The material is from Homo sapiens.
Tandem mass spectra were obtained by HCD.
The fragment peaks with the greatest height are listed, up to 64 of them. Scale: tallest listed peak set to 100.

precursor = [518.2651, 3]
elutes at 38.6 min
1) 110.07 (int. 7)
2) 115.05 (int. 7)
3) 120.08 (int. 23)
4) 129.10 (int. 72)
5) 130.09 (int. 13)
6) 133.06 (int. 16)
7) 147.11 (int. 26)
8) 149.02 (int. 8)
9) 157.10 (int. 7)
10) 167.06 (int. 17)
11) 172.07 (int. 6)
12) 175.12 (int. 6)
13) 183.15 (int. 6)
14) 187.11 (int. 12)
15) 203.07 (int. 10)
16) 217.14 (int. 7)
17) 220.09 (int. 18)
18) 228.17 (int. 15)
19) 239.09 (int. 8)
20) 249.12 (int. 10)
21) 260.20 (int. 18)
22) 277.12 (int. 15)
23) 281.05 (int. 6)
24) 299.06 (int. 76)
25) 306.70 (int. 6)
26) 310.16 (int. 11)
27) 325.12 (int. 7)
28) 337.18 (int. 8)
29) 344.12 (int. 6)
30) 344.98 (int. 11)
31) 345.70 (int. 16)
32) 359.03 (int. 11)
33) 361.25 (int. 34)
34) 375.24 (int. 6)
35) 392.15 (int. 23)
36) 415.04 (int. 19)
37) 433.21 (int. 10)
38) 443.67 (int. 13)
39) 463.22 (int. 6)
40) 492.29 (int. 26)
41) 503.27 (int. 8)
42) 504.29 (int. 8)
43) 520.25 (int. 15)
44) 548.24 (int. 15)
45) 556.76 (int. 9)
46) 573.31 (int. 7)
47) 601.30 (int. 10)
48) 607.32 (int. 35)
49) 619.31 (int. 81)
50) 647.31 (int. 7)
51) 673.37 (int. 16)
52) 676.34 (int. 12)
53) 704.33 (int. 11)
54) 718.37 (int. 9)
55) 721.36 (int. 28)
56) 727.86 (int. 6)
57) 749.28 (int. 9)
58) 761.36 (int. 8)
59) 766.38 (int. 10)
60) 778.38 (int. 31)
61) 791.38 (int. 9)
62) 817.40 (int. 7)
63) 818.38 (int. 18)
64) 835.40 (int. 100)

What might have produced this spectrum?
VKFEDVGGNDMTLK (very strong)

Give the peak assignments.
[(115.05, "int. GG"), (120.08, "imm(F)"), (129.10, "y1-H2O"), (130.09, "y1-NH3"), (147.11, "y1"), (157.10, "int. VG"), (172.07, "int. GN"), (228.17, "b2"), (249.12, "int. FE-CO"), (260.20, "y2"), (277.12, "int. FE"), (310.16, "b5^2"), (361.25, "y3"), (375.24, "b3"), (392.15, "int. FED"), (492.29, "y4"), (504.29, "b4"), (520.25, "int. KFED"), (601.30, "b5-H2O"), (607.32, "y5"), (619.31, "b5"), (704.33, "y6-NH3"), (721.36, "y6"), (761.36, "y7-NH3"), (778.38, "y7"), (817.40, "y8-H2O"), (818.38, "y8-NH3"), (835.40, "y8")]

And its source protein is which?
Nuclear valosin-containing protein-like (NVL, O15381), residues 262 to 275.

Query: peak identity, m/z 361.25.
The peak at m/z 361.25 is y3: the last 3 residues (TLK), charge 1+.

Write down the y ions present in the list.
y1, y2, y3, y4, y5, y6, y7 and y8.

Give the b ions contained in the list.
b2, b3, b4 and b5.